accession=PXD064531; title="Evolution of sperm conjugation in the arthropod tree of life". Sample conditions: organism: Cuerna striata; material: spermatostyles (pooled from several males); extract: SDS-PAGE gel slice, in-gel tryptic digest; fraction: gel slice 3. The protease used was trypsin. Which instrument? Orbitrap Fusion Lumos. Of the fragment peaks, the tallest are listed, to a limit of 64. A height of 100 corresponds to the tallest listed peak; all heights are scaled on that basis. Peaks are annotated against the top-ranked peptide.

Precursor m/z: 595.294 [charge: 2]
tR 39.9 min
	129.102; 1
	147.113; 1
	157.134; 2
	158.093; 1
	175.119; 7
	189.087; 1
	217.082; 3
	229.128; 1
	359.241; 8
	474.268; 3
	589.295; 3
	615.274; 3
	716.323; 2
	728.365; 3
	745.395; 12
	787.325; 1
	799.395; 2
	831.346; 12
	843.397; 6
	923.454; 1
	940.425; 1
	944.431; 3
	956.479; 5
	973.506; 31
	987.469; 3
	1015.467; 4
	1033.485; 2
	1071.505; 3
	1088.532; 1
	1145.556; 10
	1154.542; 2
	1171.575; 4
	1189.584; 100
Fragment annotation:
158.09,y1-NH3+
175.12,y1+
189.09,a2+
217.08,b2+
229.13,y2-NH3+
359.24,y3+
474.27,y4+
589.30,y5+
716.32,b6+
728.37,y6-NH3+
745.40,y6+
831.35,b7+
843.40,y7-NH3+
944.43,b8+
956.48,y8-NH3+
973.51,y8+
987.47,a9+
1015.47,b9+
1071.51,y9-NH3+
1088.53,y9+
1189.58,parent+
Sequences that fit: {"TDLDRDDLAR": "99%"}
Molecular formula: C47H80N16O20 | Cleavages seen: 8 of 9 | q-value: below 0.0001 | Protein match: AAA+ ATPase domain-containing protein (g.14265, A0A1B6FTN4) | Location: 204-213 | Precursor neutral mass: 1188.573 Da | Stretches of unproven order: L3-D4